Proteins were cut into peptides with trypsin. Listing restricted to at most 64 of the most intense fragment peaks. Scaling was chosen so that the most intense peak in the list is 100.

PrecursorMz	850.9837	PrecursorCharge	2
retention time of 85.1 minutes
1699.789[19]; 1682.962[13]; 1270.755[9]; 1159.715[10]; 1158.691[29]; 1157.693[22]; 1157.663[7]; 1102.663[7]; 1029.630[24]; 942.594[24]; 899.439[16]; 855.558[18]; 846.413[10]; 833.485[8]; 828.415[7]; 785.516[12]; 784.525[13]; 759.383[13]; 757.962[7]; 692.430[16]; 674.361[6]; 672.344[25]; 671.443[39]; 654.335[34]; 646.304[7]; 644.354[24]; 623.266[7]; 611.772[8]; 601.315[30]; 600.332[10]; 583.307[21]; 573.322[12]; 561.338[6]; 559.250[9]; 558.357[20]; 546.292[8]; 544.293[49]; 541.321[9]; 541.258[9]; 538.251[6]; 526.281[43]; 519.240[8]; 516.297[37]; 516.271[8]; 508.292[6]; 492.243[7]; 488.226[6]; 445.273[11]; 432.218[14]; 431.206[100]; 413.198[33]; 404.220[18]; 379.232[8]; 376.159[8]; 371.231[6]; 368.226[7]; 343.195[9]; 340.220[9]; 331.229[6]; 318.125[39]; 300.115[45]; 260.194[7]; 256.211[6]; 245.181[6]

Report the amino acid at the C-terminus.
That is lysine (K).

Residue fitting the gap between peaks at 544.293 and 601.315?
gap=57.022; residue=glycine (G); residue mass=57.021

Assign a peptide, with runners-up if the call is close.
TSELLGASSALLLNALK, probability 0.99

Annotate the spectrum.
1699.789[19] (n/a); 1682.962[13] (n/a); 1270.755[9] (y(13)); 1159.715[10] (n/a); 1158.691[29] (y(12) M+1); 1157.693[22] (y(12)); 1157.663[7] (n/a); 1102.663[7] (n/a); 1029.630[24] (y(10)); 942.594[24] (y(9)); 899.439[16] (b(10)-H2O); 855.558[18] (y(8)); 846.413[10] (b(9)); 833.485[8] (n/a); 828.415[7] (b(9)-H2O); 785.516[12] (n/a); 784.525[13] (y(7)); 759.383[13] (b(8)); 757.962[7] (n/a); 692.430[16] (y(14)(2+)); 674.361[6] (n/a); 672.344[25] (b(7)); 671.443[39] (y(6)); 654.335[34] (b(7)-H2O); 646.304[7] (n/a); 644.354[24] (a(7)); 623.266[7] (n/a); 611.772[8] (n/a); 601.315[30] (b(6)); 600.332[10] (n/a); 583.307[21] (b(6)-H2O); 573.322[12] (a(6)); 561.338[6] (n/a); 559.250[9] (n/a); 558.357[20] (y(5)); 546.292[8] (n/a); 544.293[49] (b(5)); 541.321[9] (y(5)-NH3); 541.258[9] (n/a); 538.251[6] (n/a); 526.281[43] (b(5)-H2O); 519.240[8] (n/a); 516.297[37] (a(5)); 516.271[8] (n/a); 508.292[6] (n/a); 492.243[7] (n/a); 488.226[6] (n/a); 445.273[11] (y(4)); 432.218[14] (n/a); 431.206[100] (b(4)); 413.198[33] (b(4)-H2O); 404.220[18] (n/a); 379.232[8] (n/a); 376.159[8] (n/a); 371.231[6] (n/a); 368.226[7] (n/a); 343.195[9] (n/a); 340.220[9] (n/a); 331.229[6] (y(3)); 318.125[39] (b(3)); 300.115[45] (b(3)-H2O); 260.194[7] (y(2)); 256.211[6] (n/a); 245.181[6] (n/a)

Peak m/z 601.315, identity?
That peak, m/z 601.315, is b(6): the first 6 residues (TSELLG), charge 1+.

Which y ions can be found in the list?
y2, y3, y4, y5, y6, y7, y8, y9, y10, y12, y13 and y14.

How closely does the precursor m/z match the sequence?
The calculated m/z comes out at 850.9933, for an error of -11.3 ppm.

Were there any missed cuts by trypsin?
No.